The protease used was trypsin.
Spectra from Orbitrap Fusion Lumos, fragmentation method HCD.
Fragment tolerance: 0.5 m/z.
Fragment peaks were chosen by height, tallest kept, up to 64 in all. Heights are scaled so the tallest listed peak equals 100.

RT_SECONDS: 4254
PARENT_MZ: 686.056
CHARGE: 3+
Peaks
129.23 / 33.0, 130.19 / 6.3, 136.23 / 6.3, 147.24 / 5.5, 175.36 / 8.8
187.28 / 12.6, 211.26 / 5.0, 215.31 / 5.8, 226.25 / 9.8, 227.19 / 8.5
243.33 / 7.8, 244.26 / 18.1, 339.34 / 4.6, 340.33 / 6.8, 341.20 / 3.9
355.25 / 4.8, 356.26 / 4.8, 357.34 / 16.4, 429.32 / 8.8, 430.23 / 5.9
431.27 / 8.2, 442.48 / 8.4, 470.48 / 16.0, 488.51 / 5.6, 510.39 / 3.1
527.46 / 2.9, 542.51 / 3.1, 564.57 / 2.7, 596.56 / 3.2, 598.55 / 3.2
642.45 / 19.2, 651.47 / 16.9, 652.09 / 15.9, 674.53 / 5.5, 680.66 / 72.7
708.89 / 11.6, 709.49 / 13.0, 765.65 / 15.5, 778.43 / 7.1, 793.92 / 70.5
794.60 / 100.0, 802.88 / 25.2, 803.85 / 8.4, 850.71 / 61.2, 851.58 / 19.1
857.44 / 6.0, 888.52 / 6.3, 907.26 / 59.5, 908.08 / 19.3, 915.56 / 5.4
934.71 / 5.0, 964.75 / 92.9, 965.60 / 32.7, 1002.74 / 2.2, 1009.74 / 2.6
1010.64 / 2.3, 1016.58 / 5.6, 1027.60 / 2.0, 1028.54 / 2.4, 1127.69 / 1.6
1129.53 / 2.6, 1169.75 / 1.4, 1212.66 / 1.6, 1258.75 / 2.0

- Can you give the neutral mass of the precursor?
  Mass (neutral) 2055.146 Da, computed as (m/z − 1.00728) × 3.

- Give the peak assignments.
  y1 (175.36) | y4 (564.57) | y8²⁺ (488.51) | y11²⁺ (651.47) | y12²⁺ (708.89) | y13²⁺ (765.65) | y14²⁺ (793.92) | y15²⁺ (850.71) | y16²⁺ (907.26) | y17²⁺ (964.75) | b2 (244.26) | b3 (357.34) | b4 (470.48) | b5 (527.46) | y11-H2O²⁺ (642.45) | b2-H2O (226.25) | b3-H2O (339.34) | b3-NH3 (340.33) | b5-NH3 (510.39) | a4 (442.48)

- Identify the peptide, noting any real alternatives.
  KDLIGIDNLVTPGREFIR
Confidence in the match: high, 99%

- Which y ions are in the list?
  y1, y4, y8, y11, y12, y13, y14, y15, y16 and y17.